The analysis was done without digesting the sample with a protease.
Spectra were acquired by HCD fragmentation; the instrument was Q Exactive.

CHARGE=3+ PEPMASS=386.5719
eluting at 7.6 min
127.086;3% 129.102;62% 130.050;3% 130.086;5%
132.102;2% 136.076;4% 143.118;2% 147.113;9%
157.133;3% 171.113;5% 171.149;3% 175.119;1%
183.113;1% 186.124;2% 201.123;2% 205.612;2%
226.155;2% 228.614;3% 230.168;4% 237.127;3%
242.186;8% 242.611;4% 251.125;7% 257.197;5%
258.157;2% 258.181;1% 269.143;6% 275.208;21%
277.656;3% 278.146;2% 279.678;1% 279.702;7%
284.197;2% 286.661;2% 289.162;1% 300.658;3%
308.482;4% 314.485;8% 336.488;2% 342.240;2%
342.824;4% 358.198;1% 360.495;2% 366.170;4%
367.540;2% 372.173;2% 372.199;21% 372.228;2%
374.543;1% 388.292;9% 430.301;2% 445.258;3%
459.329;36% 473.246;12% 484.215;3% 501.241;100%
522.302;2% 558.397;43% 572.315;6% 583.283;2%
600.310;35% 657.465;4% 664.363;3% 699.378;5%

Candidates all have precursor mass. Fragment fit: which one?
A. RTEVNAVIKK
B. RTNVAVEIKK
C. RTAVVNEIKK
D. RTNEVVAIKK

D = RTNEVVAIKK. Count of matched b and y ions: 8 for A, 5 for B, 4 for C and 15 for D.

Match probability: 99%
Peak assignments: 147.11 -> y1 +K, 275.21 -> y2 +K, 388.29 -> y3 +I, 459.33 -> y4 +A, 230.17 -> y4²⁺, 558.40 -> y5 +V, 279.70 -> y5²⁺, 657.47 -> y6 +V, 258.16 -> b2 +RT, 372.20 -> b3 +N, 501.24 -> b4 +E, 251.13 -> b4²⁺, 600.31 -> b5 +V, 300.66 -> b5²⁺, 699.38 -> b6 +V, 129.10 -> y1-H2O, 130.09 -> y1-NH3, 257.20 -> y2-H2O, 258.18 -> y2-NH3, 484.22 -> b4-NH3, 242.61 -> b4-NH3²⁺, 583.28 -> b5-NH3, 473.25 -> a4, 572.32 -> a5, 143.12 -> internal VA-CO, 171.11 -> internal VA, 242.19 -> internal IK, 284.20 -> internal VAI